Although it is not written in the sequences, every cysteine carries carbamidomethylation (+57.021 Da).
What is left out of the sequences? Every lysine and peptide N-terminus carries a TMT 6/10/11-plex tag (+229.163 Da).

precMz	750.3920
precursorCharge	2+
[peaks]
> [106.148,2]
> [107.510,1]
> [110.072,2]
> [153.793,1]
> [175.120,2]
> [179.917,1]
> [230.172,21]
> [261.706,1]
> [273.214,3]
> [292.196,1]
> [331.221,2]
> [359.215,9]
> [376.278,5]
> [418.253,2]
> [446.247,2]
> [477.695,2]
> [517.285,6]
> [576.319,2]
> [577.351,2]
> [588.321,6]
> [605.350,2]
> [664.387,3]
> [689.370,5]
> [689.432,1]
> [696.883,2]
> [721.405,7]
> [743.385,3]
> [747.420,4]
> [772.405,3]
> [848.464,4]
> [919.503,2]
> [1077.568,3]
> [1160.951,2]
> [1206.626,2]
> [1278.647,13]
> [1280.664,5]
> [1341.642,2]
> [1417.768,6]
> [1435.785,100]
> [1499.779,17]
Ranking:
1) ESAATM[Oxidation]SSNK (near certain)
PTMs: oxidation on M6
Precursor error: -0.6 ppm
Explained intensity: 33%
Cleavages seen: 8 of 9
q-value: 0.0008
Organism: Cupriavidus necator
Order taken from the database: S8-N9
Marked peaks: 230.172 whole tag, 331.221 a1, 359.215 b1, 376.278 y1, 418.253 a2, 446.247 b2, 517.285 b3, 577.351 y3, 588.321 b4, 664.387 y4, 689.370 b5, 747.420 y5-CH4SO, 772.405 b6-CH4SO, 1499.779 parent

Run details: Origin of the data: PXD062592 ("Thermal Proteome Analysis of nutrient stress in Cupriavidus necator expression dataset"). Organism of origin: Cupriavidus necator H16. The digesting enzyme was trypsin. The mass spectrometer used for acquisition was Q Exactive. Processing: isotope clusters collapsed and converted to charge 1; other peaks left as measured.